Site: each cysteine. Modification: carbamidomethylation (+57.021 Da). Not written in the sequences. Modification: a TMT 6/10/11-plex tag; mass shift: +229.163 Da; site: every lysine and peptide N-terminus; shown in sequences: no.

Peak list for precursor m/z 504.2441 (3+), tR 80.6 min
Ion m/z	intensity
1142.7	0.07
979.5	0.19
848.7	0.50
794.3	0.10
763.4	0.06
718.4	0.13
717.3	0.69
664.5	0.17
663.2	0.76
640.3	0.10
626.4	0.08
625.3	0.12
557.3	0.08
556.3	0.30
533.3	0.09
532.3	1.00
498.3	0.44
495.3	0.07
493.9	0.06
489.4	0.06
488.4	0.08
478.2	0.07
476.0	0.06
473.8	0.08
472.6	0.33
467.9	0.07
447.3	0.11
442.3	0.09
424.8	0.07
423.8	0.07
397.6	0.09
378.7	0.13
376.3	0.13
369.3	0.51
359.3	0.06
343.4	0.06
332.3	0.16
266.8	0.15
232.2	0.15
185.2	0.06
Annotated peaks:
ion	m/z
y3^2	185.2
y2	232.2
y4^2	266.8
y5^2	332.3
b1	343.4
b4^2	359.3
y3	369.3
y6^2	397.6
b2	442.3
p-H2O^3	498.3
y4	532.3
y4+i	533.3
b8^2	640.3
y5	663.2
b4	717.3
b4+i	718.4
y6	794.3
b6	979.5
b7	1142.7
Suggested sequence: LVN(deam)CMMYHGR - 99%
PTMs: deamidation on N3
Molecular formula: C61[13C]4H104N17[15N]O17S3
Cleavages seen: 7 of 9
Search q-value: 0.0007
Protein's organism: Paratrimastix pyriformis
Precursor neutral mass: 1509.710 Da
Residues the ladder does not order: N3-C4, G9-R10

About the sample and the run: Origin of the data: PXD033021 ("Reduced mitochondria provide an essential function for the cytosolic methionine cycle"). The sample material stems from Paratrimastix pyriformis. Digestion of the proteins employed trypsin. Fragmentation: CID; instrument: Orbitrap Fusion. Fragment m/z values are accurate only to about 0.5.